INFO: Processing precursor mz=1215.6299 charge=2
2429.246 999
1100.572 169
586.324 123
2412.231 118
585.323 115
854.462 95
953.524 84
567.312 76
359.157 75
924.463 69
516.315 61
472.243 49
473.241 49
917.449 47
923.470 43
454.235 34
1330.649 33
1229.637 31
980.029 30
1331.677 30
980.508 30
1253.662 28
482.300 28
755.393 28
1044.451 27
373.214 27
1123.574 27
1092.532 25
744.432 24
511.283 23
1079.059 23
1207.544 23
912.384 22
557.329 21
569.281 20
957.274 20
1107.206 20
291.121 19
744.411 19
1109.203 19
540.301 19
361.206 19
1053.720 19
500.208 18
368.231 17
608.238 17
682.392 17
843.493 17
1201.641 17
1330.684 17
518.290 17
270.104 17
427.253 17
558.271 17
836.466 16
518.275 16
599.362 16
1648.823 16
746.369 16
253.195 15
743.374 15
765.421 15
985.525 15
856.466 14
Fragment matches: 1100.572 y11+; 1330.649 y13+; 923.470 y18++; 980.029 y19++; 359.157 b4+; 472.243 b5+; 585.323 b6+; 854.462 b9+; 953.524 b10+; 1201.641 b12+; 1330.684 b13+; 985.525 y10-H2O+; 454.235 b5-H2O+; 567.312 b6-H2O+; 765.421 b8-H2O+; 836.466 b9-H2O+; 557.329 a6+; 427.253 int. AEIL
Candidates:
  ASAEILPTAVFTEPNTGSDLGALR 0.90
Modified residues: none; Precursor mass error: +0.6 ppm; Explained intensity: 29%; Bonds covered: 8 of 23; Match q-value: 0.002; Taxon: Caulobacter vibrioides; Precursor neutral mass: 2429.245 Da; Order taken from the database: A1-E4, P7-A9, P14-R24

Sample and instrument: The analysed material came from Caulobacter vibrioides NA1000. Sample details: strain: NA1000; material: whole cells. Proteins were subjected to digestion with trypsin. MS instrument: timsTOF Pro.